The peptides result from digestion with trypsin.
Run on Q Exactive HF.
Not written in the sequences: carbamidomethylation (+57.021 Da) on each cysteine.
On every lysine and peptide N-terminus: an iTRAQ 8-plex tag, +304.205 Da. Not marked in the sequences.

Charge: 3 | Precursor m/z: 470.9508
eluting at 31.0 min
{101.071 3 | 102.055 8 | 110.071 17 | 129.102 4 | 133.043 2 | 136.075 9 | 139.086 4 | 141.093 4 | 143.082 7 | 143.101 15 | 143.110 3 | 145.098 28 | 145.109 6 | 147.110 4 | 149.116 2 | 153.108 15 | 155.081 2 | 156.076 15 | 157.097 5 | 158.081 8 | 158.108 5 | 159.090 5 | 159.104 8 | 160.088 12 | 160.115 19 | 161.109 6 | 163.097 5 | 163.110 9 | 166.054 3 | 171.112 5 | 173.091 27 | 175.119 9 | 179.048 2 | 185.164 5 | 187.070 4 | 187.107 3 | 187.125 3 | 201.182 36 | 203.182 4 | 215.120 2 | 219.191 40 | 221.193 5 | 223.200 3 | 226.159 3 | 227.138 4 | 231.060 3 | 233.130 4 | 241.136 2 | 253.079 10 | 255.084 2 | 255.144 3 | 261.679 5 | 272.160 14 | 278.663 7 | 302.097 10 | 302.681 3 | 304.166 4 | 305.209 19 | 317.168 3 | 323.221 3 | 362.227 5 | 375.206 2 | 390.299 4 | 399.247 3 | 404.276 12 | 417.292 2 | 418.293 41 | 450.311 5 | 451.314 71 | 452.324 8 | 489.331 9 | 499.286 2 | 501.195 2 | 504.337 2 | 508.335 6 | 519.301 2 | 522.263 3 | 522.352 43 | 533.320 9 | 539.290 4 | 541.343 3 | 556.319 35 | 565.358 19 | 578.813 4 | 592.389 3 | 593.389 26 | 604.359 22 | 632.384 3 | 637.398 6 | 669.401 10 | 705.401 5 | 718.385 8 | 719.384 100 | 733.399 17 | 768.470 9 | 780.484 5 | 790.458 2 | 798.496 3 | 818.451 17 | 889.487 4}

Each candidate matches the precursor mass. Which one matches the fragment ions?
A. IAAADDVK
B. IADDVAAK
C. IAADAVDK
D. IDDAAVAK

Choice B (IADDVAAK). In terms of matched b and y ions, the counts are 4 for A, 11 for B, 4 for C and 8 for D.

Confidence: 99%
Identified fragments: b4 = 719.38 | y1 = 451.31 | y2 = 522.35 | b1 = 418.29 | y3 = 593.39 | b3 = 604.36 | tag ion = 305.21 | b5 = 818.45 | internal-ADD = 302.10 | b2 = 489.33 | y2^2 = 261.68 | b6 = 889.49 | a1 = 390.30 | y1^2 = 226.16 | y5-NH3 = 790.46